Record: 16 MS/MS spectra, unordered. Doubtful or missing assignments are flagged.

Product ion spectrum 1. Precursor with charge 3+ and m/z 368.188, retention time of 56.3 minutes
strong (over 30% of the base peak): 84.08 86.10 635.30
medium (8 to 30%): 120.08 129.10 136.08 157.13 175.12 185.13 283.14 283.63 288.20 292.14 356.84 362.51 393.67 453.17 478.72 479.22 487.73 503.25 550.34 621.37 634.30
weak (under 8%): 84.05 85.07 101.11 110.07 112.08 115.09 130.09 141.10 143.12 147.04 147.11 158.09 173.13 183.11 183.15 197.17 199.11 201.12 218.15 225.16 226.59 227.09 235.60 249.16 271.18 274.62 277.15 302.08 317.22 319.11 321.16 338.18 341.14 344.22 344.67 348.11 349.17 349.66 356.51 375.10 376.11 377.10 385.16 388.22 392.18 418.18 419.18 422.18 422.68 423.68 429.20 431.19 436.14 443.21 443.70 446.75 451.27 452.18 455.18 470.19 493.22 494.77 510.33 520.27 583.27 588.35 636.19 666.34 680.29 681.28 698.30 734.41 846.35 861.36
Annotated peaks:
- y1, 147.11
- y2, 218.15
- y3, 317.22
- y4, 470.19
- y4++, 235.60
- y5, 583.27
- y5++, 292.14
- y6, 698.30
- y7, 861.36
- y7++, 431.19
- y8++, 487.73
- b4, 520.27
- b6++, 393.67
- b7++, 443.21
- b8++, 478.72
- y1-H2O, 129.10
- y1-NH3, 130.09
- y2-NH3, 201.12
- y4-H2O, 452.18
- y4-NH3, 453.17
- y4-H2O++, 226.59
- y4-NH3++, 227.09
- y5-H2O++, 283.14
- y5-NH3++, 283.63
- y6-H2O, 680.29
- y6-NH3, 681.28
- y6-NH3++, 341.14
- y7-H2O++, 422.18
- y7-NH3++, 422.68
- y8-NH3++, 479.22
- b2-NH3, 225.16
- b3-NH3, 388.22
- b4-NH3, 503.25
- b6-NH3++, 385.16
- a1, 101.11
- precursor-NH3+++, 362.51
- int(LY-CO), 249.16
- int(LY), 277.15
- int(LYD), 392.18
- imm(K-NH3), 84.08
- imm(L/I), 86.10
- imm(Y), 136.08
Interpretation: KLYDIDVAK plus a calcium ion in place of two protons (+37.947 Da), site not determined
Certainty: 0.90
Other candidates: none in contention
Source protein: Large ribosomal subunit protein uL23 (RPL23A, P62750)

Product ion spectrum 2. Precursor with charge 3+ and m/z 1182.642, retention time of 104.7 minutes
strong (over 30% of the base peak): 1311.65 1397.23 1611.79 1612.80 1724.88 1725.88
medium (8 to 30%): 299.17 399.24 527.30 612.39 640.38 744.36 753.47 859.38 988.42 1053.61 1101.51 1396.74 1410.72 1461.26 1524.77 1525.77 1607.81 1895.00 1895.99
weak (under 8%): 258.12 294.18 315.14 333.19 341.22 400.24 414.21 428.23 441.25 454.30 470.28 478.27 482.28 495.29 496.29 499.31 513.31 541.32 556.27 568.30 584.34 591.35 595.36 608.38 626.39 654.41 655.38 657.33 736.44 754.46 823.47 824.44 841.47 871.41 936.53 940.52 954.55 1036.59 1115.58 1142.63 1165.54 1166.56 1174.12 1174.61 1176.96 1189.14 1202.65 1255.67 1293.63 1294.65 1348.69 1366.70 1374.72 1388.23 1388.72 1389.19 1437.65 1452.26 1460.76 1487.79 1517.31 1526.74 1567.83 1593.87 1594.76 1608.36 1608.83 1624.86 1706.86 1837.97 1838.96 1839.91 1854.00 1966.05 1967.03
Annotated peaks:
- y2, 333.19
- y10, 1293.63
- y22++, 1255.67
- y25++, 1396.74
- y26++, 1460.76
- y27++, 1517.31
- y28++, 1567.83
- b3, 299.17
- b5, 513.31
- b6, 626.39
- b10, 1036.59
- y25-NH3++, 1388.23
- y26-NH3++, 1452.26
- b5-H2O, 495.29
- b5-NH3, 496.29
- b6-H2O, 608.38
- b7-H2O, 736.44
- precursor-NH3+++, 1176.96
- y25-NH3++ M+1, 1388.72
- y25++ M+1, 1397.23
- y26++ M+1, 1461.26
Interpretation: QGLLTIQPGQPALPLQPLAQGMIPTELQQLWK with a calcium ion in place of two protons (+37.947 Da); the site is not settled
Certainty: 0.35
Other candidates: none in contention

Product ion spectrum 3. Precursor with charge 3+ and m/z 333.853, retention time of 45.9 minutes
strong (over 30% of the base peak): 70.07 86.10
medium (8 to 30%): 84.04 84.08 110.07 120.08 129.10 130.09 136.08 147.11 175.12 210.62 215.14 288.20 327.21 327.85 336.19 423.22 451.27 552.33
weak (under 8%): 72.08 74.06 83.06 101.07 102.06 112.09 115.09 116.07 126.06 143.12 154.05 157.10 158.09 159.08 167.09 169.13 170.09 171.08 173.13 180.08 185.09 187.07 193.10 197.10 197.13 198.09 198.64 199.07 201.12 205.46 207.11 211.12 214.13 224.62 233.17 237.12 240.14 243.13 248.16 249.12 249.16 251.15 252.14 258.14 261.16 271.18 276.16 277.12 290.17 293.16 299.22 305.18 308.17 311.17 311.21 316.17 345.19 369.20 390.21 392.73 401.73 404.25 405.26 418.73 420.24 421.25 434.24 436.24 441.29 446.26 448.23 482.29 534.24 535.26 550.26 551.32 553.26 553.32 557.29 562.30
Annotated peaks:
- y1, 175.12
- y2, 288.20
- y3, 451.27
- y5++, 345.19
- y6++, 401.73
- y7++, 436.24
- b2, 198.09
- b3, 311.17
- b4, 448.23
- b4++, 224.62
- y1-NH3, 158.09
- y2-NH3, 271.18
- y3-NH3, 434.24
- y5-H2O++, 336.19
- y6-H2O++, 392.73
- b2-H2O, 180.08
- b3-H2O, 293.16
- a1, 101.07
- a2, 170.09
- a4, 420.24
- precursor-H2O+++, 327.85
- imm(T), 74.06
- imm(Q-NH3), 84.04
- imm(L/I), 86.10
- imm(H), 110.07
- imm(R-NH3), 112.09
- imm(Y), 136.08
Interpretation: QS[Dehydrated]LHTYLR
Certainty: 0.75
Other candidates: QSLHT[Dehydrated]YLR 0.15
Too few site-determining ions to place the modification firmly.
Source protein: Nucleolar protein 56 (NOP56, O00567)

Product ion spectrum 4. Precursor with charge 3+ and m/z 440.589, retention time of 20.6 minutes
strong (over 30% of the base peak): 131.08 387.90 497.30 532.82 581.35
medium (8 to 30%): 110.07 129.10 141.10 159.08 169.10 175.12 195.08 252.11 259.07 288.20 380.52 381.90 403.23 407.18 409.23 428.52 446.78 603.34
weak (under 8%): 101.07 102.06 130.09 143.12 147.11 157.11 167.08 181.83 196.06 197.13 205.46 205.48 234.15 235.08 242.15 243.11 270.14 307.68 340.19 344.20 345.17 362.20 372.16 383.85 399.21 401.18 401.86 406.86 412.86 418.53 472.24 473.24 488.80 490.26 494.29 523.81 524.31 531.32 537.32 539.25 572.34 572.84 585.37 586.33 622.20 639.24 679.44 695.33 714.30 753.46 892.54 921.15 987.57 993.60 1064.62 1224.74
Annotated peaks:
- y1, 175.12
- y3, 409.23
- y4, 537.32
- y5, 679.44
- y8, 892.54
- y8++, 446.78
- y9, 993.60
- y9++, 497.30
- y10, 1064.62
- y10++, 532.82
- y11++, 581.35
- y11+++, 387.90
- b2, 159.08
- y1-H2O, 157.11
- y10-H2O++, 523.81
- y10-NH3++, 524.31
- y11-H2O++, 572.34
- a2, 131.08
- int(AP-CO), 141.10
- int(AP), 169.10
- int(PAT), 270.14
- imm(H), 110.07
- y11-H2O++ M+1, 572.84
Interpretation: SAPATGGVK[Methyl]KPHR
Certainty: 0.85
Other candidates: none in contention
Molecular formula: C57H98N20O16

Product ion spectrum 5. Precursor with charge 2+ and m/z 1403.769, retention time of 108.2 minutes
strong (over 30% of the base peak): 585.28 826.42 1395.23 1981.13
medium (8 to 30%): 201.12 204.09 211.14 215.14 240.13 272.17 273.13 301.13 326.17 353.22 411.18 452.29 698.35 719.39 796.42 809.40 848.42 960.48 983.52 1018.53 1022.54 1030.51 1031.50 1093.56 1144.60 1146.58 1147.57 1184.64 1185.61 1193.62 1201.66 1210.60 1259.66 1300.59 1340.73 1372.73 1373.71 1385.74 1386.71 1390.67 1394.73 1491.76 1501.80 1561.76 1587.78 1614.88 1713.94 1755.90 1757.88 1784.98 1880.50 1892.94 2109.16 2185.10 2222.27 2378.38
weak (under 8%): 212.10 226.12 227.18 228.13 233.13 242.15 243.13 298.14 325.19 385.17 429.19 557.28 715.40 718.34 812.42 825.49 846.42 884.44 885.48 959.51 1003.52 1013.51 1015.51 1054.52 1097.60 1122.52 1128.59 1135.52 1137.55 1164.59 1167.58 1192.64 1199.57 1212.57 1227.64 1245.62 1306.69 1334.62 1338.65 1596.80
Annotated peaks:
- y6, 719.39
- y7, 848.42
- y9, 1018.53
- y10, 1146.58
- y11, 1259.66
- y13, 1501.80
- y14, 1614.88
- y15, 1713.94
- y16, 1784.98
- y18, 1981.13
- y19, 2109.16
- y20, 2222.27
- y22, 2378.38
- b2, 301.13
- b3, 429.19
- b5, 585.28
- b6, 698.35
- b7, 826.42
- b9, 1022.54
- b11, 1192.64
- y10-H2O, 1128.59
- b3-H2O, 411.18
- b7-NH3, 809.40
- a2, 273.13
- precursor-NH3++, 1395.23
- int(SL), 201.12
- int(LE-CO), 215.14
- int(QP), 226.12
- int(LL), 227.18
- int(LQ), 242.15
- int(LE), 243.13
- int(QPV), 325.19
Interpretation: HYQGVLQPVAVLELLQGLESLGC[Propionamide]IR
Certainty: 0.65
Other candidates: none in contention

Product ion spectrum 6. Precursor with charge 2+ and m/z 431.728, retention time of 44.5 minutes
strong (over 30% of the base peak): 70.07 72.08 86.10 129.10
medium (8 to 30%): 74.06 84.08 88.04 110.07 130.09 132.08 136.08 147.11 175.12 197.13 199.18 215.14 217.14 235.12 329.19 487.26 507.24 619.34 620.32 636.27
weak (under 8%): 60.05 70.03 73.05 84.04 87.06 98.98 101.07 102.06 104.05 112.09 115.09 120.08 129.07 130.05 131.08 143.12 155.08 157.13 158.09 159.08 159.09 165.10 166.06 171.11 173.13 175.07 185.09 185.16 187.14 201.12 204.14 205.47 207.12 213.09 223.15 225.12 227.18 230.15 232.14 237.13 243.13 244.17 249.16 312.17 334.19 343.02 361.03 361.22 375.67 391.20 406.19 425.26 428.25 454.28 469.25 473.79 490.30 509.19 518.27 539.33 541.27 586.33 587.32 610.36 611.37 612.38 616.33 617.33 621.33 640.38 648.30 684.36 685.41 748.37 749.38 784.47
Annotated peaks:
- y1, 175.12
- y2, 232.14
- y3, 406.19
- y4, 507.24
- y5, 620.32
- b2, 243.13
- y1-NH3, 158.09
- b2-H2O, 225.12
- a1, 102.06
- a2, 215.14
- imm(T), 74.06
- imm(E-H2O), 84.04
- imm(L/I), 86.10
- imm(R-NH3), 112.09
Interpretation: EILTC[Propionamide]GR
Certainty: 0.70
Other candidates: none in contention

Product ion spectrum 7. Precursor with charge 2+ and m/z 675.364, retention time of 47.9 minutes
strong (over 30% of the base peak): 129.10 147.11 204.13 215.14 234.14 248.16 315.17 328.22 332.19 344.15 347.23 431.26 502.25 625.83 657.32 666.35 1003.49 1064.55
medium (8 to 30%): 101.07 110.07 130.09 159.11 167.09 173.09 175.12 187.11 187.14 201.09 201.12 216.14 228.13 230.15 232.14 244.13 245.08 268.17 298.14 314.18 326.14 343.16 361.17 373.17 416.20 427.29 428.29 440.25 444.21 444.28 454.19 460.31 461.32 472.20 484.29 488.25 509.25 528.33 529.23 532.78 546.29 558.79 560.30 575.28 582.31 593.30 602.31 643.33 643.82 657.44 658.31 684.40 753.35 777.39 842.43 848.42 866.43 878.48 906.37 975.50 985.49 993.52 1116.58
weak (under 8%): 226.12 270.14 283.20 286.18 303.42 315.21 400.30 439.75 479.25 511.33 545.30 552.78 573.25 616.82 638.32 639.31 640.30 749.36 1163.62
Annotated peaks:
- y1, 147.11
- y2, 234.14
- y3, 347.23
- y4, 484.29
- y6, 684.40
- y7, 878.48
- y7++, 439.75
- y8, 993.52
- y9, 1064.55
- y9++, 532.78
- y10, 1163.62
- y10++, 582.31
- y11++, 625.83
- b2, 187.11
- b3, 286.18
- b7, 753.35
- b8, 866.43
- b9, 1003.49
- b9++, 502.25
- b10, 1116.58
- b10++, 558.79
- b11++, 602.31
- y1-H2O, 129.10
- y1-NH3, 130.09
- y8-H2O, 975.50
- y8-H2O++, 488.25
- y11-H2O++, 616.82
- b3-H2O, 268.17
- b8-H2O, 848.42
- b9-H2O, 985.49
- b11-H2O++, 593.30
- a2, 159.11
- int(SVAD), 373.17
- imm(H), 110.07
Interpretation: VSVADH[Carbamidomethyl]SLHLSK
Certainty: 0.75
Other candidates: none in contention

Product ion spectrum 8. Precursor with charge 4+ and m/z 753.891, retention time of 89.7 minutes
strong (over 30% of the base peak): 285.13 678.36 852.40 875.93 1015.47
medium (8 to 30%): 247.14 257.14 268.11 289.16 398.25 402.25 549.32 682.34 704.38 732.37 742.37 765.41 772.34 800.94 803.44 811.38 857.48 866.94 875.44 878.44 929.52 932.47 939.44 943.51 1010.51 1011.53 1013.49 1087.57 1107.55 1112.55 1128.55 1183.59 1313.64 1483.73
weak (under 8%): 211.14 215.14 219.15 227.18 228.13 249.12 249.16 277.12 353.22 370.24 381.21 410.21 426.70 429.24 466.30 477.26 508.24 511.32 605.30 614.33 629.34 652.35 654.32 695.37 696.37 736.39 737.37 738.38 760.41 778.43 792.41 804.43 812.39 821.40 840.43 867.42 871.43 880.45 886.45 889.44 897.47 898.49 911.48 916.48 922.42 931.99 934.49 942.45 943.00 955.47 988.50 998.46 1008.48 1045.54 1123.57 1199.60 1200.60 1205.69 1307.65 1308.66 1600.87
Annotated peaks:
- y2, 289.16
- y3, 402.25
- y4, 549.32
- y5, 678.36
- y6, 852.40
- y6++, 426.70
- y7, 1015.47
- y7++, 508.24
- y8, 1128.55
- y9, 1199.60
- y10, 1313.64
- b2, 285.13
- b7, 889.44
- b8, 988.50
- b9, 1087.57
- b12++, 737.37
- b16++, 943.00
- y21-NH3++, 1307.65
- b4-H2O, 477.26
- b7-H2O, 871.43
- b15-H2O++, 898.49
- b16-NH3++, 934.49
- a2, 257.14
- int(PLQEH), 605.30
- int(PLQEHV), 704.38
- b16++ M+1, 943.51
- y9 M+1, 1200.60
Interpretation: FHPLQEHVVKEELLNALYC[Propionamide]EFINR
Certainty: 0.90
Other candidates: none in contention
Molecular formula: C138H210N36O38S
Source protein: Transcription elongation factor SPT6 (SUPT6H, Q7KZ85)

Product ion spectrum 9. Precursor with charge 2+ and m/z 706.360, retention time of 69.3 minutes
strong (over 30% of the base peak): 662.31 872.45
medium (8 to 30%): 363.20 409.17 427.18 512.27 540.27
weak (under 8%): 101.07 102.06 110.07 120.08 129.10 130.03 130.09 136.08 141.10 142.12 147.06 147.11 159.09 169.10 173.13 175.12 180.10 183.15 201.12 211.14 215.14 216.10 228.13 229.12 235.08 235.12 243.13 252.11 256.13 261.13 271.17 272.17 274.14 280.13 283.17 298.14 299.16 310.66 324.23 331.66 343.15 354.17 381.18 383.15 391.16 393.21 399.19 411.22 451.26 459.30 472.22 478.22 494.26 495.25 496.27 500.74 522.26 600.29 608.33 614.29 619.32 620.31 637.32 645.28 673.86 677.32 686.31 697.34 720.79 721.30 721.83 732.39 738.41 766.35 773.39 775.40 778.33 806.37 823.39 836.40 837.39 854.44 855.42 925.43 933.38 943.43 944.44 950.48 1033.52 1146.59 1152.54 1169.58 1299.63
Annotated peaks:
- y1, 175.12
- y3, 363.20
- y4, 478.22
- y6, 662.31
- y6++, 331.66
- y7, 775.40
- y8, 872.45
- y11, 1169.58
- b2, 243.13
- b5, 540.27
- b6, 637.32
- y6-NH3, 645.28
- y8-H2O, 854.44
- y8-NH3, 855.42
- y11-NH3, 1152.54
- b5-H2O, 522.26
- b6-H2O, 619.32
- b7-H2O, 732.39
- a2, 215.14
- a5, 512.27
- precursor-H2O++, 697.34
- int(VT-CO), 173.13
- int(PI-CO), 183.15
- int(VT), 201.12
- int(PI), 211.14
- int(D[Dehydrated]VT-H2O), 280.13
- int(D[Dehydrated]VT), 298.14
- int(ED[Dehydrated]VT), 427.18
- imm(E), 102.06
Interpretation: IED[Dehydrated]VTPIPSDSTR
Certainty: 0.45
Other candidates: IEDVT[Dehydrated]PIPSDSTR 0.40
Too few site-determining ions to place the modification firmly.
Source protein: Small ribosomal subunit protein uS11 (RPS14, P62263)

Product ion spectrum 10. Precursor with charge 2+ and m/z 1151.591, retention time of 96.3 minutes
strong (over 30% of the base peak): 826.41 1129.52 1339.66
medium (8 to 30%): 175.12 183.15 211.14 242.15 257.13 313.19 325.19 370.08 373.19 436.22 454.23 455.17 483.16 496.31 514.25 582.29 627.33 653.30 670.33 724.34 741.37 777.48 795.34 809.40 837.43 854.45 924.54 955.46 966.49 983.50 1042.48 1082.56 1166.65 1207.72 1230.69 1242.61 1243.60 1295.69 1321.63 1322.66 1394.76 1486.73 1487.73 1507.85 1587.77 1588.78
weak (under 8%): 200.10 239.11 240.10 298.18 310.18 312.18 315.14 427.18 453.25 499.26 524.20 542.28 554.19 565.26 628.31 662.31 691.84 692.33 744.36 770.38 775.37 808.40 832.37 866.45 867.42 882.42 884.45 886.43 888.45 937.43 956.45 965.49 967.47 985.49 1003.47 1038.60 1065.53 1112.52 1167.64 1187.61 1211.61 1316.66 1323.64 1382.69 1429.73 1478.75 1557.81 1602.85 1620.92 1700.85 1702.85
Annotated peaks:
- y1, 175.12
- y2, 312.18
- y4, 496.31
- y7, 777.48
- y8, 924.54
- y9, 1038.60
- y10, 1166.65
- y11, 1295.69
- y12, 1394.76
- y13, 1507.85
- y14, 1620.92
- b3, 370.08
- b4, 483.16
- b5, 554.19
- b7, 795.34
Interpretation: C[Trioxidation]M[Oxidation]ALAQLLVEQNFPAIAIHR
Certainty: 0.85
Other candidates: none in contention
Molecular formula: C100H164N28O30S2
Source protein: ATP-dependent RNA helicase DDX39A (DDX39A, O00148)

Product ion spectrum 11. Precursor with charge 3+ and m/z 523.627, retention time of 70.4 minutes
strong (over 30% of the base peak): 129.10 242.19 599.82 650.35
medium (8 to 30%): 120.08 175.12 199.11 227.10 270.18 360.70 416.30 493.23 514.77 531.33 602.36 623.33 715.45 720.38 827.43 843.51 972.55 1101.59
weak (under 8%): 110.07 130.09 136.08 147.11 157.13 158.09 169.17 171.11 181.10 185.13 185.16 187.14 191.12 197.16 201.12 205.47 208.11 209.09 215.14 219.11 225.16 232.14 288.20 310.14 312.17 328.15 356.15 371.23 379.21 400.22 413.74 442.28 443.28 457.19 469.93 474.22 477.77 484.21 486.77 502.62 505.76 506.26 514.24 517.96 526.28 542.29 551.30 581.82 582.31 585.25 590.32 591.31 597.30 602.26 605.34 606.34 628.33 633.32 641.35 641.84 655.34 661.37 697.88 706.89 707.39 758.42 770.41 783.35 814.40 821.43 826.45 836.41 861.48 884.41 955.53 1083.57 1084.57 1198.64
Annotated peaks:
- y1, 175.12
- y2, 288.20
- y3, 416.30
- y4, 531.33
- y5, 602.36
- y6, 715.45
- y7, 843.51
- y8, 972.55
- y8++, 486.77
- y9, 1101.59
- y9++, 551.30
- y10, 1198.64
- y10++, 599.82
- y10+++, 400.22
- y11++, 650.35
- y12++, 706.89
- b2, 270.18
- b3, 371.23
- b12++, 697.88
- y1-NH3, 158.09
- y7-NH3++, 413.74
- y8-NH3, 955.53
- y8-H2O++, 477.77
- y9-H2O, 1083.57
- y9-NH3, 1084.57
- y9-H2O++, 542.29
- y10-NH3++, 591.31
- y11-NH3++, 641.84
- a1, 129.10
- a2, 242.19
- int(LA-CO), 157.13
- int(TP-CO), 171.11
- int(TP-H2O), 181.10
- int(LA), 185.13
- int(LT-CO), 187.14
- int(TP), 199.11
- int(PE-H2O), 209.09
- int(LT), 215.14
- int(PE), 227.10
- int(TPE-H2O), 310.14
- int(TPE), 328.15
- int(PEE), 356.15
- int(TPEE), 457.19
- y12++ M+1, 707.39
Interpretation: [Carbamidomethyl]-VLTPEEQLADKLR
Certainty: 0.80
Other candidates: none in contention

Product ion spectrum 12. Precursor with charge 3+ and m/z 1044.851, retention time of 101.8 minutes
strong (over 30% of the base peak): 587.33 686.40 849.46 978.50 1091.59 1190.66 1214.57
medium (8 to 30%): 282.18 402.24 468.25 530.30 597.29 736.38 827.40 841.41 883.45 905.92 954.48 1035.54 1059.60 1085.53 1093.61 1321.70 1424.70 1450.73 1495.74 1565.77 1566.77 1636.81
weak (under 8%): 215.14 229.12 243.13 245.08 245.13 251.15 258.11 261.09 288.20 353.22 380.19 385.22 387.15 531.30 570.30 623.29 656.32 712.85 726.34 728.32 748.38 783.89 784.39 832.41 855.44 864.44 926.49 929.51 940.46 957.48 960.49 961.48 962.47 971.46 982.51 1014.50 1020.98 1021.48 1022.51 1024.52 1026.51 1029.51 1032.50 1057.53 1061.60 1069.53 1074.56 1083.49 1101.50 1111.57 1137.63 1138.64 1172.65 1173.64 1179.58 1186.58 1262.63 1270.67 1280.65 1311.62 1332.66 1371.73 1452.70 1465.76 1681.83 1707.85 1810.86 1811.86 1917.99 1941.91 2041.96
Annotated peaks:
- y2, 288.20
- y3, 402.24
- y4, 530.30
- y5, 587.33
- y6, 686.40
- y7, 849.46
- y8, 978.50
- y9, 1091.59
- y10, 1190.66
- y11, 1321.70
- y12, 1450.73
- y13, 1565.77
- y14, 1636.81
- y15, 1707.85
- y17, 1917.99
- b2, 251.15
- b3, 380.19
- b5, 623.29
- b6, 736.38
- b7, 883.45
- b8, 954.48
- b9, 1085.53
- b10, 1214.57
- b11, 1311.62
- b11++, 656.32
- b12, 1424.70
- b12++, 712.85
- b13, 1495.74
- b13++, 748.38
- b14, 1566.77
- b14++, 783.89
- b15, 1681.83
- b15++, 841.41
- b16, 1810.86
- b16++, 905.92
- b17, 1941.91
- b17++, 971.46
- b18++, 1020.98
- y3-NH3, 385.22
- y5-NH3, 570.30
- y8-H2O, 960.49
- y8-NH3, 961.48
- y9-NH3, 1074.56
- y10-H2O, 1172.65
- y10-NH3, 1173.64
- b15-H2O++, 832.41
- a8, 926.49
- a9, 1057.53
- int(IE-CO), 215.14
- int(IE), 243.13
- int(DE), 245.08
- int(AAD), 258.11
- int(ME), 261.09
- int(PIA), 282.18
- int(PIAA), 353.22
- int(PIAAD), 468.25
- int(PIAADE), 597.29
- b14++ M+1, 784.39
- y8-NH3 M+1, 962.47
- b18++ M+1, 1021.48
- b16 M+1, 1811.86
Interpretation: IHEWGLFAMEPIAADEMVIEYVGQNIR at M+1
Certainty: 0.99
Other candidates: none in contention
Molecular formula: C142H215N35O41S2
Source protein: Histone-lysine N-methyltransferase SETD1A (SETD1A, O15047)

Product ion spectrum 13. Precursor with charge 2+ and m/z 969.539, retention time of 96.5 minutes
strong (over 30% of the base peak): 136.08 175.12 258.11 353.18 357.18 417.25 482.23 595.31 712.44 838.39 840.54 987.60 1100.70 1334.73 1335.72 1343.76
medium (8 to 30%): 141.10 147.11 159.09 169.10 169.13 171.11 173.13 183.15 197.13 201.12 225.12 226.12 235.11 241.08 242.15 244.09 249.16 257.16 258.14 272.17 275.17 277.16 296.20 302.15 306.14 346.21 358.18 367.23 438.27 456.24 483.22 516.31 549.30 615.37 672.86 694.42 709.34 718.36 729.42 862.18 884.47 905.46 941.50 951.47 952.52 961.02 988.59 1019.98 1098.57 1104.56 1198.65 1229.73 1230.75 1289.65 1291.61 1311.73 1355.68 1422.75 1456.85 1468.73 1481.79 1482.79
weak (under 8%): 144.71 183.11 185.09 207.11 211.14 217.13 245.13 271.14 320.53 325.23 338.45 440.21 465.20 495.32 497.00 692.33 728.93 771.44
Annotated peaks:
- y1, 147.11
- y2, 275.17
- y3, 346.21
- y4, 417.25
- y5, 516.31
- y7, 712.44
- y8, 840.54
- y9, 987.60
- y10, 1100.70
- y11, 1229.73
- y11++, 615.37
- y12, 1343.76
- y13, 1456.85
- y13++, 728.93
- b2, 225.12
- b3, 353.18
- b4, 482.23
- b5, 595.31
- b6, 709.34
- b7, 838.39
- b8, 951.47
- b12, 1422.75
- y2-H2O, 257.16
- y2-NH3, 258.14
- b2-H2O, 207.11
- b4-NH3, 465.20
- b6-NH3, 692.33
- a2, 197.13
- precursor-NH3++, 961.02
- int(VA), 171.11
- int(LQ), 242.15
- int(NE), 244.09
- int(QE), 258.11
- int(AAQ), 271.14
- int(PVV), 296.20
- int(ELN), 357.18
- int(PVVA), 367.23
- int(PVVAA), 438.27
Interpretation: [Glu->pyro-Glu]-ELQELNELFKPVVAAQK
Certainty: 0.75
Other candidates: none in contention

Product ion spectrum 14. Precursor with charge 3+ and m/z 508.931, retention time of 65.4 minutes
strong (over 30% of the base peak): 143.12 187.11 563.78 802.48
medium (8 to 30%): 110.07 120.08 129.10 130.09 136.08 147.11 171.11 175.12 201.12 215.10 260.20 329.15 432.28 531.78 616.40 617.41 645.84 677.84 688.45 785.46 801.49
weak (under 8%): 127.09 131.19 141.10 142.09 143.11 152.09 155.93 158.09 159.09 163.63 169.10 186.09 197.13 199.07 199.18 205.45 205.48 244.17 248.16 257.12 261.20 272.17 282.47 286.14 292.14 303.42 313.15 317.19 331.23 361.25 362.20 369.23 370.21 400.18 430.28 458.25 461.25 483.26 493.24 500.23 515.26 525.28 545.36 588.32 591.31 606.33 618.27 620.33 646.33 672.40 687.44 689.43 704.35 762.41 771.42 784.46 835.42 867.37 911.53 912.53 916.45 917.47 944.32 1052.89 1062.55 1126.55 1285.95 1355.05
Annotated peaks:
- y1, 147.11
- y2, 260.20
- y3, 331.23
- y7, 835.42
- y8++, 515.26
- y9, 1126.55
- y9++, 563.78
- y11++, 677.84
- b2, 171.11
- b3, 286.14
- y1-H2O, 129.10
- y1-NH3, 130.09
- y7-CH4SO, 771.42
- y8-CH4SO++, 483.26
- y9-CH4SO++, 531.78
- y11-CH4SO++, 645.84
- a2, 143.12
- imm(H), 110.07
Interpretation: AVDIPH[Carbamidomethyl]M[Oxidation]DIEALK
Certainty: 0.70
Other candidates: none in contention

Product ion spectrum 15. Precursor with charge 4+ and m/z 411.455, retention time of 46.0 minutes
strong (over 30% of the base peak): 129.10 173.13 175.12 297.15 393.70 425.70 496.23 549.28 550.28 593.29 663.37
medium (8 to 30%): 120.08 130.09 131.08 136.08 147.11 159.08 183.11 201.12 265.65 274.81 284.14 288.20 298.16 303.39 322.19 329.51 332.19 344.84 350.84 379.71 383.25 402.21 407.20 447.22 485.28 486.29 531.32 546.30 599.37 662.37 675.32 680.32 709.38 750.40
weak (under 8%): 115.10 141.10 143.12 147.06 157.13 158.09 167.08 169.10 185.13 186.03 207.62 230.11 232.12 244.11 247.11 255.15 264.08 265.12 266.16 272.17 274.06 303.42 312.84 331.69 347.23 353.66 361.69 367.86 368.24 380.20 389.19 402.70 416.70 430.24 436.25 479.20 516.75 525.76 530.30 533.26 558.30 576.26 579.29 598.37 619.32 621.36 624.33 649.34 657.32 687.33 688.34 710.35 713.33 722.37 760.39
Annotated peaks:
- y1, 175.12
- y2, 322.19
- y3, 496.23
- y4, 593.29
- y4++, 297.15
- y5, 680.32
- b2, 266.16
- b3, 380.20
- b7++, 425.70
- b7+++, 284.14
- b9++, 525.76
- b9+++, 350.84
- y1-NH3, 158.09
- y3-NH3, 479.20
- y4-NH3, 576.26
- b6-CH4SO, 649.34
- b7-H2O++, 416.70
- b9-H2O++, 516.75
- precursor-NH3++++, 407.20
- imm(F), 120.08
Interpretation: HKNM[Oxidation]SVHLSPC[Propionamide]FR
Certainty: 0.90
Other candidates: none in contention
Molecular formula: C70H111N23O19S2
Source protein: Small ribosomal subunit protein uS17 (RPS11, P62280)

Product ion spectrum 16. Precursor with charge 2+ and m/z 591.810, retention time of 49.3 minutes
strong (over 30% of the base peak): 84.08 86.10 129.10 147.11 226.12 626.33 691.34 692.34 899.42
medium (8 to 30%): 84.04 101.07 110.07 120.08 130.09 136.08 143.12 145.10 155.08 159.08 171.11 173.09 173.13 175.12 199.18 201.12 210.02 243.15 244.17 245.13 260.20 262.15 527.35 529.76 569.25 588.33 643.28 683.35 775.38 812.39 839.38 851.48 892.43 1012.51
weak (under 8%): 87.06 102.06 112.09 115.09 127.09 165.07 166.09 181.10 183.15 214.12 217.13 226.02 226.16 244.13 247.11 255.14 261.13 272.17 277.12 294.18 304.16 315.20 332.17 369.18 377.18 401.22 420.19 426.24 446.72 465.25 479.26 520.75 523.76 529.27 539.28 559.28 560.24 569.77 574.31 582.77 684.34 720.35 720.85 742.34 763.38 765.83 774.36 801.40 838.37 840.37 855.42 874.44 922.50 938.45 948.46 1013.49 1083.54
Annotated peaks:
- y1, 175.12
- y2, 304.16
- y3, 401.22
- y5, 626.33
- y6, 812.39
- y7, 899.42
- y8, 1012.51
- y9, 1083.54
- b2, 171.11
- b5-H2O, 539.28
- a2, 143.12
- imm(E-H2O), 84.04
- imm(L/I), 86.10
- imm(Q), 101.07
- imm(E), 102.06
- imm(R-NH3), 112.09
Interpretation: VALSE[Carbamidomethyl]PQPER
Certainty: 0.75
Other candidates: none in contention

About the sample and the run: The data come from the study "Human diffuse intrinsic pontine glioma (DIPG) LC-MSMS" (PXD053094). The origin of the sample is Homo sapiens. Conditions of this sample: material: anti-Flag immunoprecipitate from whole-cell lysate; extract: Flag affinity pull-down, SDS-PAGE gel bands. Digestion of the proteins employed trypsin. Instrument and fragmentation method: Q Exactive HF, HCD.